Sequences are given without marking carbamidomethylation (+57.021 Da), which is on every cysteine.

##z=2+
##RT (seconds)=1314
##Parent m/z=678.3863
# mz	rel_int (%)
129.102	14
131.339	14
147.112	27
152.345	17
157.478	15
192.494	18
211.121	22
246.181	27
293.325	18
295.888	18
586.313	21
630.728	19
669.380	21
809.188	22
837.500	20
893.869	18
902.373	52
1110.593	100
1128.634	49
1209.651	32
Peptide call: ARPVLAQASSEVK, strong, 90%
Modifications: none | Calculated mass: 1354.7569 Da | Error: +0.9 ppm | Protein match: Transport permease protein (FEAC_26420, A0A0D8FRM3) | Residues: 2-14 | Protein's organism: Ferrimicrobium acidiphilum | Precursor neutral mass: 1354.758 Da
Ions assigned:
1110.593 → b11
1128.634 → y11
1209.651 → b12
246.181 → y2
147.112 → y1
211.121 → b2-NH3
669.380 → precursor-H2O(2+)
129.102 → y1-H2O

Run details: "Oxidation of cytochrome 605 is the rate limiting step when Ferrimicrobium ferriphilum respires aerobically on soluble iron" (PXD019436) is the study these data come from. Origin (species): Ferrimicrobium acidiphilum DSM 19497. Experimental condition: strain: DSM 19497; material: cells. Digestion of the proteins employed trypsin. The spectra come from Orbitrap Fusion, and fragmentation was by HCD.